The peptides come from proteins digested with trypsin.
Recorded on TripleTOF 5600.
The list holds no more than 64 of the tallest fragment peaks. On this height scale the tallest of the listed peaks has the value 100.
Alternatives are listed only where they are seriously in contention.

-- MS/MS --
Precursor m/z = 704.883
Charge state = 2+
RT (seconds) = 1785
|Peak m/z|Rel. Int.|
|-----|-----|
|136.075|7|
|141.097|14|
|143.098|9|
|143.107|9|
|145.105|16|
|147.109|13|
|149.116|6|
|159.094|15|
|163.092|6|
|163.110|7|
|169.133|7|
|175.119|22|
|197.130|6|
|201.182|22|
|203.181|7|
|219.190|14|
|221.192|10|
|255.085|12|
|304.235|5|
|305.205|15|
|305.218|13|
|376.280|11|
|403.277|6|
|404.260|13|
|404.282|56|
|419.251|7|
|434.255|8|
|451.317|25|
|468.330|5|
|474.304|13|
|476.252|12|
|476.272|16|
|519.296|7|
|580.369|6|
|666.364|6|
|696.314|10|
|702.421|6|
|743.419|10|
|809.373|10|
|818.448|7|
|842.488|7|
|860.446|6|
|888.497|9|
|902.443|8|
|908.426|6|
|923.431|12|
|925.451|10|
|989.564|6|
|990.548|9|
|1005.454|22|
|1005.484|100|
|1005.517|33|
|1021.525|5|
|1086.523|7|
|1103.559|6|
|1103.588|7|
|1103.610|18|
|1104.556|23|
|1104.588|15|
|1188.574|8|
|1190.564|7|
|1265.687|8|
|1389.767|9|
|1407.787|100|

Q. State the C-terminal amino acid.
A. It is arginine (R).

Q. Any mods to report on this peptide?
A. Yes; an iTRAQ 8-plex tag on the N-terminus.

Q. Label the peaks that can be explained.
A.
y1 +R: 175.119
y4 +MLG: 476.272
y7 +SMD: 809.373
y8 +V: 908.426
y9 +P: 1005.484
b1 +[iTRAQ8plex]-V: 404.282
a1: 376.280

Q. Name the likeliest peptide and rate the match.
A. [iTRAQ8plex]-VPVSMDMLGR
Match probability: 99%

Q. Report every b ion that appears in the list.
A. b1.

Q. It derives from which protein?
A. A-type ATP synthase subunit B (atpB, A0A097QSI9), residues 80 to 89.

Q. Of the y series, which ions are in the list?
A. y1, y4, y7, y8 and y9.